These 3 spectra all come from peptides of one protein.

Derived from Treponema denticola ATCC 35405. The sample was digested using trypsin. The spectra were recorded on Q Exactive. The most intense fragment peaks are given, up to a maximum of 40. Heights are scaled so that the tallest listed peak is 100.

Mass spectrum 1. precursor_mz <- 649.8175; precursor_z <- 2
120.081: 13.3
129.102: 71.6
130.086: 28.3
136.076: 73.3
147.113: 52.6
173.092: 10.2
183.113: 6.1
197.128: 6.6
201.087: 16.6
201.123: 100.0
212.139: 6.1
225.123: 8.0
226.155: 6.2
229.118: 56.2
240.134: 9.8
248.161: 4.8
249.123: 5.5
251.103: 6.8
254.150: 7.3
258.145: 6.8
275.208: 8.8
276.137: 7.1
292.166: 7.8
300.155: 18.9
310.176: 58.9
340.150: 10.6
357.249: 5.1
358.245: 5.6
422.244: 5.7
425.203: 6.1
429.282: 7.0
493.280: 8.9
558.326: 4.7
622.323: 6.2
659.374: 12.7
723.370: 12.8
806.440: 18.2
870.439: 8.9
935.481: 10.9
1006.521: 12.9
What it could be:
#1 DLAEFTEAM[+15.9949]KK [99%]
Assigned peaks: 147.113 y1; 275.208 y2; 422.244 y3; 493.280 y4; 622.323 y5; 723.370 y6; 870.439 y7; 229.118 b2; 300.155 b3; 129.102 y1-18; 130.086 y1-17; 358.245 y3-64; 429.282 y4-64; 558.326 y5-64; 659.374 y6-64; 806.440 y7-64; 935.481 y8-64; 1006.521 y9-64; 201.123 a2; 173.092 internal AE-28; 201.087 internal AE; 249.123 internal FT; 276.137 internal M[+15.9949]K; 120.081 imm F

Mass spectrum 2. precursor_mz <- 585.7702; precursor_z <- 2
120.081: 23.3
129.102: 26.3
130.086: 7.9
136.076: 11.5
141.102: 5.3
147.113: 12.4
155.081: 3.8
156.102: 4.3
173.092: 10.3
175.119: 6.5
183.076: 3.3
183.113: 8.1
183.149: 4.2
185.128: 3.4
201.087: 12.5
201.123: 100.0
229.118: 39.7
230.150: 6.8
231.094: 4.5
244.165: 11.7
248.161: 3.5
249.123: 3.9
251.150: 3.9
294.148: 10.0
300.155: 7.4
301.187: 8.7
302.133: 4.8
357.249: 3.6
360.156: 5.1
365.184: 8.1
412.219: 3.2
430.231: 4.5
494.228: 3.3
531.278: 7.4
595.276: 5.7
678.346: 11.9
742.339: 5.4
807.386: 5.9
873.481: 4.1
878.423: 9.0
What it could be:
#1 DLAEFTEAM[+15.9949]K [99%]
Assigned peaks: 147.113 y1; 294.148 y2; 365.184 y3; 494.228 y4; 595.276 y5; 742.339 y6; 229.118 b2; 300.155 b3; 129.102 y1-18; 130.086 y1-17; 230.150 y2-64; 301.187 y3-64; 430.231 y4-64; 531.278 y5-64; 678.346 y6-64; 807.386 y7-64; 878.423 y8-64; 201.123 a2; 173.092 internal AE-28; 183.076 internal AE-18; 185.128 internal LA; 201.087 internal AE; 249.123 internal FT; 302.133 internal TEA; 120.081 imm F

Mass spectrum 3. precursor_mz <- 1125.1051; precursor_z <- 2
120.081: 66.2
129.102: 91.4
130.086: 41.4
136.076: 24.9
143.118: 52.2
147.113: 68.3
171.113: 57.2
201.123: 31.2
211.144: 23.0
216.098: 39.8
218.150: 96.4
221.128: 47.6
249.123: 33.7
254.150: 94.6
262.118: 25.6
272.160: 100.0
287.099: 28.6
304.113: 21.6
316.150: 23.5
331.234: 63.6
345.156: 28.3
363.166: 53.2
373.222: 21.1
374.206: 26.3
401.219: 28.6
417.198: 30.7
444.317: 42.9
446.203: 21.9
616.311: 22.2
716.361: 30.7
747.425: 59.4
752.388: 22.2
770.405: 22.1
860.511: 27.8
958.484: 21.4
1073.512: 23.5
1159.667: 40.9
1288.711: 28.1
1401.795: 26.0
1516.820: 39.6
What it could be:
#1 GLTFNTVDLEGNKITSDILAK [99%]
Assigned peaks: 147.113 y1; 218.150 y2; 331.234 y3; 444.317 y4; 747.425 y7; 860.511 y8; 1159.667 y11; 1288.711 y12; 1401.795 y13; 1516.820 y14; 171.113 b2; 272.160 b3; 129.102 y1-18; 130.086 y1-17; 201.123 y2-17; 254.150 b3-18; 401.219 b4-18; 616.311 b6-18; 716.361 b7-17; 1073.512 b10-17; 143.118 a2; 216.098 internal NT; 221.128 internal TF-28; 249.123 internal TF; 262.118 internal FN; 304.113 internal TSD; 316.150 internal TVD; 345.156 internal TFN-18; 363.166 internal TFN; 417.198 internal ITSD; 120.081 imm F

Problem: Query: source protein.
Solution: Conserved domain protein (TDE_2369, Q73K53).

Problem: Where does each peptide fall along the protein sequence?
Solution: GLTFNTVDLEGNKITSDILAK (217-237), DLAEFTEAMK (348-357), DLAEFTEAMKK (348-358).

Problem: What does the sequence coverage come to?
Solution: A total of 32 of 365 residues (9%).